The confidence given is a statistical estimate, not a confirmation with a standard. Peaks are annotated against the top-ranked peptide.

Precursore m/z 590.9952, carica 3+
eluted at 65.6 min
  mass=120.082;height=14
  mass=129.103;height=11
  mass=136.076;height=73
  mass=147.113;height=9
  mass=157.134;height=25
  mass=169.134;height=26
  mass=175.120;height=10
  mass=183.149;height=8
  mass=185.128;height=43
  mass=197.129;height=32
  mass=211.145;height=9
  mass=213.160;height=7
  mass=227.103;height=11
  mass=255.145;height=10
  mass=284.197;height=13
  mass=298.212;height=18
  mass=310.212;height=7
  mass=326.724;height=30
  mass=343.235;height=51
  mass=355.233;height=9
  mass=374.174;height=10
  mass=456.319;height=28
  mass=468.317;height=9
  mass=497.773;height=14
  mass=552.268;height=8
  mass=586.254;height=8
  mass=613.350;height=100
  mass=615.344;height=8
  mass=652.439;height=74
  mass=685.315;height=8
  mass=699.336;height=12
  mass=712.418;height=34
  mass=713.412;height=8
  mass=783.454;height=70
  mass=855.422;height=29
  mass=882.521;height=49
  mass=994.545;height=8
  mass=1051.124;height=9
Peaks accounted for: 147.113 is y1+ | 343.235 is y3+ | 456.319 is y4+ | 652.439 is y6+ | 326.724 is y6++ | 211.145 is b2+ | 552.268 is b5+ | 699.336 is b6+ | 855.422 is b8+ | 129.103 is y1-H2O+ | 183.149 is a2+ | 310.212 is PVL internal | 374.174 is PEF internal | 586.254 is PDPEF internal | 120.082 is immonium F | 136.076 is immonium Y
Potential peptides: {"IPDPEFVGYTPVLPVK": "99%"}
Modifications: none | Molecular formula: C86H131N17O23 | Share of listed intensity explained: 42% | Bonds covered: 8 of 15 | From protein: Ribonuclease E (rne, Q57DJ7) | Protein's organism: Brucella abortus | Measured neutral mass: 1769.964 Da | Residues the ladder does not order: I1-P2, D3-E5, V7-G8, Y9-T10, P11-V12, P14-V15

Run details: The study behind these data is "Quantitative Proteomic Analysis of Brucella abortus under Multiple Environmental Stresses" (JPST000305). The sample originates from Brucella abortus. Sample details: strain: 104-M; material: cells. The enzyme used for digestion was trypsin. For these measurements the instrument was Q Exactive.